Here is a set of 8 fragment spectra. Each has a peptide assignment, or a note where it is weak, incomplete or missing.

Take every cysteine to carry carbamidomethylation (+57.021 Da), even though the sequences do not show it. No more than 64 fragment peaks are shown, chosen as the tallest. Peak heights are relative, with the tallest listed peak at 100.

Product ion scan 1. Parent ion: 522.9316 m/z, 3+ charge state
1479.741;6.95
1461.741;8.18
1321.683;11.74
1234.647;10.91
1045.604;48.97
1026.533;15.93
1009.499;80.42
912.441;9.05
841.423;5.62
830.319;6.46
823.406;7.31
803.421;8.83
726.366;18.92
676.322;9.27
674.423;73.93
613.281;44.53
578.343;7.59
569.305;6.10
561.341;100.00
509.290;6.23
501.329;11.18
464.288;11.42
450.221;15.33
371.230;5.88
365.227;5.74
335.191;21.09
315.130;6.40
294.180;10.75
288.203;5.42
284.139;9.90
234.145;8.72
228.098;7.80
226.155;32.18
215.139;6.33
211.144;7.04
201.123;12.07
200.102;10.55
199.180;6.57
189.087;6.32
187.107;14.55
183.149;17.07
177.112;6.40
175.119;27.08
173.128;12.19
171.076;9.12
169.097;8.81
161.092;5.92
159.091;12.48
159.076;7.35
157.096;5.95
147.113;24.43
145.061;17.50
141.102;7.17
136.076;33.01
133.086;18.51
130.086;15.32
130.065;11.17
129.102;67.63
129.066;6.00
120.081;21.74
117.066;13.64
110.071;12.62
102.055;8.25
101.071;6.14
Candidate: SGTSPKPWIYESSK
Posterior probability: 0.75
Other candidates: n/a
Fragment annotation: {"147.11": "y1", "234.15": "y2", "161.09": "y3++", "450.22": "y4", "613.28": "y5", "726.37": "y6", "912.44": "y7", "1009.50": "y8", "569.31": "y9++", "1234.65": "y10", "1321.68": "y11", "1479.74": "y13", "145.06": "b2", "841.42": "b8", "129.10": "y1-H2O", "130.09": "y1-NH3", "1461.74": "y13-H2O", "228.10": "b3-H2O", "315.13": "b4-H2O", "823.41": "b8-H2O", "117.07": "a2", "509.29": "int. PKPW", "102.06": "imm. E", "136.08": "imm. Y", "159.09": "imm. W"}

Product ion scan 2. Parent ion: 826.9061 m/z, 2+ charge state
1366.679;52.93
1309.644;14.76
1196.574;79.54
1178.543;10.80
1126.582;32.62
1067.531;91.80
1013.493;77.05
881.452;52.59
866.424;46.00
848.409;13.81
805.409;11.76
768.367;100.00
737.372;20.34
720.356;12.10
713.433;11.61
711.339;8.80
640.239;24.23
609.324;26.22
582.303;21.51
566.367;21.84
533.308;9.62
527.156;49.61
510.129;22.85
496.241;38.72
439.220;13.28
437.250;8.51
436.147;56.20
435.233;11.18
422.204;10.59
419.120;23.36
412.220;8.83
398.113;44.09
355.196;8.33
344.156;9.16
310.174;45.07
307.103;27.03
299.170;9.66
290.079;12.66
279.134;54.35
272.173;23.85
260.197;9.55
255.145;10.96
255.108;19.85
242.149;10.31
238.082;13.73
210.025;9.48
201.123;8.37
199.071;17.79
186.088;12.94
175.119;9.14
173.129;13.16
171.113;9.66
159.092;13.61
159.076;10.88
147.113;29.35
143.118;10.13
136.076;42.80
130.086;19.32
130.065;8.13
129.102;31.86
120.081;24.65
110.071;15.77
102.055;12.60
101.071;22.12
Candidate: TGQGLEWIGEFYPR
Posterior probability: 0.75
Other candidates: n/a
Fragment annotation: {"175.12": "y1", "272.17": "y2", "435.23": "y3", "582.30": "y4", "711.34": "y5", "768.37": "y6", "881.45": "y7", "1067.53": "y8", "1196.57": "y9", "1366.68": "y11", "159.08": "b2", "344.16": "b4", "255.15": "y2-NH3", "299.17": "int. QGL", "101.07": "imm. Q", "102.06": "imm. E", "120.08": "imm. F", "136.08": "imm. Y", "159.09": "imm. W"}

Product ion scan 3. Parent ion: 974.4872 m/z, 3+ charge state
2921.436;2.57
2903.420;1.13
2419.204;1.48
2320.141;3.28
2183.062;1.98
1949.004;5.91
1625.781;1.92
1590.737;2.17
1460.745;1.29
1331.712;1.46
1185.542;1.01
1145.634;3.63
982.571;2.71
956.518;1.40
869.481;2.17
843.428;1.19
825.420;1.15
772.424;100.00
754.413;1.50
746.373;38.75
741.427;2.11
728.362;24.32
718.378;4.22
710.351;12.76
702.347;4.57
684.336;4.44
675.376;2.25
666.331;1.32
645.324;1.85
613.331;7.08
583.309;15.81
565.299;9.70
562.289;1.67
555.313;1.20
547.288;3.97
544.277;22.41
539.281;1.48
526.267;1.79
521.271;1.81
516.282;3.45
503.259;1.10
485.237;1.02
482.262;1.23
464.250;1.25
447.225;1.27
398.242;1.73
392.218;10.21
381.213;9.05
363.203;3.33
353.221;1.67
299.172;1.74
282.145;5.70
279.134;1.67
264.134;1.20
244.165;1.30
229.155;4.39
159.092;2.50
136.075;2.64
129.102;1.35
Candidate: SSQSIVHSTGNSYLEWYLQKPGQSPK
Posterior probability: 0.40
Other candidates: n/a
Fragment annotation: {"244.17": "y2", "516.28": "y5", "613.33": "y6", "741.43": "y7", "869.48": "y8", "982.57": "y9", "1145.63": "y10", "1331.71": "y11", "1460.75": "y12", "2183.06": "y19", "2320.14": "y20", "2419.20": "y21", "1185.54": "b12", "1590.74": "b15", "129.10": "y1-H2O", "485.24": "b5-H2O", "2921.44": "prec", "136.08": "imm. Y", "159.09": "imm. W"}

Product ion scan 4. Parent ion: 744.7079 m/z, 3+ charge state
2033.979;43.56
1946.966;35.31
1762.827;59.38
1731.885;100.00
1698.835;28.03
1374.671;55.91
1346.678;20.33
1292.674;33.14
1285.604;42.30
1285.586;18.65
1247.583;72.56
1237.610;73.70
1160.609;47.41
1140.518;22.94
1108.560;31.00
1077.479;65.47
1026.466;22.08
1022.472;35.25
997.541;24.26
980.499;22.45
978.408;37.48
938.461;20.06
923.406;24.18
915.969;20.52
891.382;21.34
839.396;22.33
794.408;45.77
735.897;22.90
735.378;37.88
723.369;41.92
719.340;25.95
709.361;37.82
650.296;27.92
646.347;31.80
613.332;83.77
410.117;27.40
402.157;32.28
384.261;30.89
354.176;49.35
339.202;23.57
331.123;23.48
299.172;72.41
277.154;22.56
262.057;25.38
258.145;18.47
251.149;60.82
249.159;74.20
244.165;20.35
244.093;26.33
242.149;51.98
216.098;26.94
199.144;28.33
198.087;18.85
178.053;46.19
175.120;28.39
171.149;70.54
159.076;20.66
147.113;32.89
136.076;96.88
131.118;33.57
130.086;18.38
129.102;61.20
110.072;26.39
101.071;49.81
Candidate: ASQDVGSAVAWYQQKPGQSPK
Posterior probability: 0.75
Other candidates: n/a
Fragment annotation: {"147.11": "y1", "244.17": "y2", "613.33": "y6", "997.54": "y9", "1160.61": "y10", "1346.68": "y11", "709.36": "y12++", "794.41": "y14++", "1731.89": "y16", "915.97": "y17++", "159.08": "b2", "402.16": "b4", "129.10": "y1-H2O", "130.09": "y1-NH3", "980.50": "y9-NH3", "1698.84": "b16-H2O", "198.09": "int. GSA-H2O", "216.10": "int. GSA", "242.15": "int. AVA", "258.15": "int. SAV", "331.12": "int. SQD", "101.07": "imm. Q", "136.08": "imm. Y"}

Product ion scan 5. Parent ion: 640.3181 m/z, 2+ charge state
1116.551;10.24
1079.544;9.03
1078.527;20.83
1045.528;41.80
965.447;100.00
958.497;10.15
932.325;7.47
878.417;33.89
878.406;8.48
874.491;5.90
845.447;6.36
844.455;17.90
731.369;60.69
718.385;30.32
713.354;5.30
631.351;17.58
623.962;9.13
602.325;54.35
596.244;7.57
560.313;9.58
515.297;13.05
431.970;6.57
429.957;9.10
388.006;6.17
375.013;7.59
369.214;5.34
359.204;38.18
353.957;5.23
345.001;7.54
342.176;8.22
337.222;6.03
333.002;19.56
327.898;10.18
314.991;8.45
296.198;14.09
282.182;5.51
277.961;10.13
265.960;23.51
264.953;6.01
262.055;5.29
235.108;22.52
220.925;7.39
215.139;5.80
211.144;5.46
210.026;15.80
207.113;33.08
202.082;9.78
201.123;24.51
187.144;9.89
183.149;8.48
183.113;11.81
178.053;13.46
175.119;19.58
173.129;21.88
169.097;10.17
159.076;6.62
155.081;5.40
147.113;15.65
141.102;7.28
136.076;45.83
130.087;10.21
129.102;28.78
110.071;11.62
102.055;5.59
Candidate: YASNLESGVP[+15.9949]AR
Posterior probability: 0.75
Other candidates: n/a
Fragment annotation: {"175.12": "y1", "359.20": "y3", "515.30": "y5", "602.33": "y6", "731.37": "y7", "844.46": "y8", "958.50": "y9", "1045.53": "y10", "235.11": "b2", "342.18": "y3-NH3", "713.35": "y7-H2O", "207.11": "a2", "102.06": "imm. E", "136.08": "imm. Y"}

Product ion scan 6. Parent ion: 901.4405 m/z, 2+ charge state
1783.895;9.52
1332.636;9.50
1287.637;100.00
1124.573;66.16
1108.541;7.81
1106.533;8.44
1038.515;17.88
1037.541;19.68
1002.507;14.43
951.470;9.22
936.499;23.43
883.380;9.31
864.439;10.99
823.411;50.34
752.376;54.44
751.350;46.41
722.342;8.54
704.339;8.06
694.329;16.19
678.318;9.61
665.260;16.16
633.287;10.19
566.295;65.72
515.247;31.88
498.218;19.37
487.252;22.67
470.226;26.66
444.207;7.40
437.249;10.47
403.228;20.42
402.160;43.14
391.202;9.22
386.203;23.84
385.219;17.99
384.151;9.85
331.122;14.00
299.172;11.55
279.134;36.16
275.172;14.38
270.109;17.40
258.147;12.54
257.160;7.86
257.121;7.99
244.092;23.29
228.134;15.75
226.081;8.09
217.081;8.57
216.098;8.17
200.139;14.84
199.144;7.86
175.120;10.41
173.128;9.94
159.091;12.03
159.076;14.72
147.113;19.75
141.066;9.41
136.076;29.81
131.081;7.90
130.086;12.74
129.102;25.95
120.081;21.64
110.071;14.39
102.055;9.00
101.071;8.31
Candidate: ASENIYSTLAWYQQK
Posterior probability: 0.75
Other candidates: n/a
Fragment annotation: {"147.11": "y1", "275.17": "y2", "403.23": "y3", "566.30": "y4", "752.38": "y5", "823.41": "y6", "936.50": "y7", "1037.54": "y8", "1124.57": "y9", "1287.64": "y10", "159.08": "b2", "402.16": "b4", "515.25": "b5", "129.10": "y1-H2O", "130.09": "y1-NH3", "257.16": "y2-H2O", "258.15": "y2-NH3", "385.22": "y3-H2O", "386.20": "y3-NH3", "141.07": "b2-H2O", "270.11": "b3-H2O", "384.15": "b4-H2O", "498.22": "b5-NH3", "131.08": "a2", "487.25": "a5", "200.14": "int. NI-CO", "216.10": "int. EN-CO", "217.08": "int. SE", "226.08": "int. EN-H2O", "228.13": "int. NI", "244.09": "int. EN", "331.12": "int. SEN", "444.21": "int. SENI", "101.07": "imm. Q", "102.06": "imm. E", "136.08": "imm. Y", "159.09": "imm. W"}

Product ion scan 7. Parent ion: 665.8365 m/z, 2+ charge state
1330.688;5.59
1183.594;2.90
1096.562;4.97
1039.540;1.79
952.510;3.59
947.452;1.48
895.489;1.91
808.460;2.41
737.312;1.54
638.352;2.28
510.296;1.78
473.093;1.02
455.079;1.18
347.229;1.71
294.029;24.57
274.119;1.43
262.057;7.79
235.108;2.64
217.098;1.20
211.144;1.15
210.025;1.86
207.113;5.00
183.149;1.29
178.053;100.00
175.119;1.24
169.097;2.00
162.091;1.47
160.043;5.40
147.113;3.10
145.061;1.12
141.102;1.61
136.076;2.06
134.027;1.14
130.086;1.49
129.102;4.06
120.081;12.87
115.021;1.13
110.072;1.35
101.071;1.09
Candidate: FSGSGSGLQYSLK
Posterior probability: 0.75
Other candidates: n/a
Fragment annotation: {"147.11": "y1", "347.23": "y3", "510.30": "y4", "638.35": "y5", "808.46": "y7", "895.49": "y8", "952.51": "y9", "1039.54": "y10", "1096.56": "y11", "1183.59": "y12", "235.11": "b2", "129.10": "y1-H2O", "130.09": "y1-NH3", "217.10": "b2-H2O", "274.12": "b3-H2O", "207.11": "a2", "101.07": "imm. Q", "120.08": "imm. F", "136.08": "imm. Y"}

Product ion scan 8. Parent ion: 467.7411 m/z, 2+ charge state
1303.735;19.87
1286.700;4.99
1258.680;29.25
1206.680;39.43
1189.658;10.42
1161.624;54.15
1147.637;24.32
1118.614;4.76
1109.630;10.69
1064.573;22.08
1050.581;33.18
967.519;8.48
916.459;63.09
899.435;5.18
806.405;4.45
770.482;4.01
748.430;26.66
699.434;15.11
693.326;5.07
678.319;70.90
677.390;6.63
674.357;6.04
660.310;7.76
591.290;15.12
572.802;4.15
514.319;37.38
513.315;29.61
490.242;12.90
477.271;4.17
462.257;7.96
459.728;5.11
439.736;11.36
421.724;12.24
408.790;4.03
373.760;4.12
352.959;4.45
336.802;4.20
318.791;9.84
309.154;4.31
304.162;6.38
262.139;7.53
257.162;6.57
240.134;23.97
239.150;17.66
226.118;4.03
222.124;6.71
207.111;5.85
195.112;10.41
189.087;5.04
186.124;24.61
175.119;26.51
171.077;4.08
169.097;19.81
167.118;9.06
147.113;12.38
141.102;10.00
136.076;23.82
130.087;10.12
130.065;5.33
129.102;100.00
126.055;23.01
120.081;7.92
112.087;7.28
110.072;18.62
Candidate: QKSTWER
Posterior probability: 0.99
Other candidates: n/a
Theoretical neutral mass: 933.4668 Da; Explained intensity: 19%; Termini: one end was not made by the enzyme
Fragment annotation: {"175.12": "y1", "304.16": "y2", "490.24": "y3", "591.29": "y4", "678.32": "y5", "257.16": "b2", "660.31": "y5-H2O", "239.15": "b2-H2O", "240.13": "b2-NH3", "112.09": "imm. R-NH3"}

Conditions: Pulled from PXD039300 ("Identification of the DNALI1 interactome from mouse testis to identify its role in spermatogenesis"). This one is from Mus musculus. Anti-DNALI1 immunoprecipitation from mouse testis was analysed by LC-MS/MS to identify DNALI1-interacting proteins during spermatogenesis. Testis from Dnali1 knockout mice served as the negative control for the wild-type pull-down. Proteolytic enzyme: trypsin. The software merged each recognised isotope cluster into one peak at charge 1.